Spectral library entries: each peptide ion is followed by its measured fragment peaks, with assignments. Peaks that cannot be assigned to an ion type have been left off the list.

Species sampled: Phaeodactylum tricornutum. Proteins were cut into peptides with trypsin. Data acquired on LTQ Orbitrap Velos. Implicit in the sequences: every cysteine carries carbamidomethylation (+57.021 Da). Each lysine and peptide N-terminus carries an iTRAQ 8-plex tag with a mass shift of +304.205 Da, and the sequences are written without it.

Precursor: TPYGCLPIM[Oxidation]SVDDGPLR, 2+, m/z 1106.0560
175.119 14 y(1)
233.128 5 internal-PY-CO
261.124 3 internal-PY
305.211 5 whole tag
318.144 2 internal-PYG
368.228 4 y(3)-NH3
378.265 3 a(1)
385.253 3 y(3)
406.258 23 b(1)
425.251 6 y(4)-NH3
442.277 100 y(4)
478.175 6 internal-PYGC
485.297 2 b(2)-H2O
557.303 25 y(5)
771.388 4 y(7)
858.435 4 y(8)
883.425 3 b(5)
996.508 4 b(6)
1151.605 20 y(11)-CH4SO
1741.851 13 y(16)-CH4SO
Confidence in the match: firm